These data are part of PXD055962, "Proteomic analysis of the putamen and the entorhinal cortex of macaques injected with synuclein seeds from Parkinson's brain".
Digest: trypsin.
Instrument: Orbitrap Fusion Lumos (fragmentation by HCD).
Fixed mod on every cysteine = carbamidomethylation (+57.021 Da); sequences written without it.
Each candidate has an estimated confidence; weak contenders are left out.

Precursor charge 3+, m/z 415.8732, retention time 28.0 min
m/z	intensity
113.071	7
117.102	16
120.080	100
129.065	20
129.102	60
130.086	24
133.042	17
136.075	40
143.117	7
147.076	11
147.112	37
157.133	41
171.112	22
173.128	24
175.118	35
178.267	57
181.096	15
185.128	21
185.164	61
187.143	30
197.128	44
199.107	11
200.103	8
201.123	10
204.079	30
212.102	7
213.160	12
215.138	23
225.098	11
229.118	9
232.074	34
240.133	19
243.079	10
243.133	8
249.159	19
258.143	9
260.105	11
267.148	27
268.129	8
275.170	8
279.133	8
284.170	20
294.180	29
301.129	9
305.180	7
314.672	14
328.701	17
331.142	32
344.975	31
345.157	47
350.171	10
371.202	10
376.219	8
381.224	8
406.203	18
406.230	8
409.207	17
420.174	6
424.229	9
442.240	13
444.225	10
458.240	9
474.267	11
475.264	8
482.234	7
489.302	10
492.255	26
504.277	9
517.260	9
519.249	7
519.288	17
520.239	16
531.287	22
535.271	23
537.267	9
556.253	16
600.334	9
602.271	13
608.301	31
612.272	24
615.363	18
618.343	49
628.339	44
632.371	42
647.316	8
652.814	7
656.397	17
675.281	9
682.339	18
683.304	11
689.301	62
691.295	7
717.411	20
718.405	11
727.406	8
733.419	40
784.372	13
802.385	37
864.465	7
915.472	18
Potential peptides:
#1 VCALLSCASHK: near certain, 99%
Theoretical neutral mass: 1244.6006 Da
Precursor mass error: -2.2 ppm
Backbone bonds with an ion: 9 of 10
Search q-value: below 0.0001
Observed mass: 1244.598 Da
Residues the ladder does not order: V1-C2
Labelled peaks:
689.301,y6
129.102,y1-H2O
345.157,y6++
802.385,y7
147.112,y1
331.142,b3
130.086,y1-NH3
284.170,y2
915.472,y8
133.042,immonium C(cam)
602.271,y5
784.372,y7-H2O
442.240,y4
260.105,b2
444.225,b4
371.202,y3
458.240,y8++
424.229,y4-H2O
Probably mixed in: FFETSAK, charge 2, m/z 415.21; its peaks: y3 305.180, y4 406.230, y5 535.271, y6 682.339, b6 683.304